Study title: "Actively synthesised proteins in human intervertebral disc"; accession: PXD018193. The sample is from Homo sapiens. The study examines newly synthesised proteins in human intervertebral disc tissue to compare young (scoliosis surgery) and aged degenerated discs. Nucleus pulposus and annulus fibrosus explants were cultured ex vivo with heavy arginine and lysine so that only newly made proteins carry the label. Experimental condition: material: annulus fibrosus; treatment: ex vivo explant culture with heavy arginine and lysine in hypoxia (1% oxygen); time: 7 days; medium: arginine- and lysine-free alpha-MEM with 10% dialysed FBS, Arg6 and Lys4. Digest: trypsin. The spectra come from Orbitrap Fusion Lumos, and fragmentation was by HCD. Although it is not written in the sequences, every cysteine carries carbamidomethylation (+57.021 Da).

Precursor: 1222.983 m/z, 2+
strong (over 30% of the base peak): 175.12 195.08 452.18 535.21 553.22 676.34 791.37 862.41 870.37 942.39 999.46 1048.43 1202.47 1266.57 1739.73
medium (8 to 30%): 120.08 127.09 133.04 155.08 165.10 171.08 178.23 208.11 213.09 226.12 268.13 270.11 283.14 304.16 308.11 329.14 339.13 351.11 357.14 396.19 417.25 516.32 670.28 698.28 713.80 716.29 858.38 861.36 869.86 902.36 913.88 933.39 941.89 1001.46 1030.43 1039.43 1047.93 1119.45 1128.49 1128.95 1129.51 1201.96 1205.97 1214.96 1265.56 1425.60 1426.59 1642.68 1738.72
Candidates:
* [+43.0058]-FCPDGSPSECHEHADCVLER, very likely, 85%
Molecular formula: C98H145N31O37S3
Theoretical neutral mass: 2443.9580 Da
Backbone bonds with an ion: 13 of 19
Taxon: Homo sapiens
Precursor neutral mass: 2443.951 Da
Residues whose order the peaks leave open: F1-C2, P3-D4, G5-S6, P7-E9, H11-E12
Fragment ions: 120.08 imm. F | 133.04 imm. C(cam) | 175.12 y1 | 270.11 internal PDG | 304.16 y2 | 329.14 internal GSPS | 351.11 b2 | 357.14 internal PDGS | 417.25 y3 | 516.32 y4 | 676.34 y5 | 791.37 y6 | 862.41 y7 | 869.86 y14(2+) | 933.39 y16-NH3(2+) | 941.89 y16(2+) | 999.46 y8 | 1047.93 y18(2+) | 1265.56 y10 | 1266.57 y10 iso1 | 1425.60 y11 | 1738.72 y14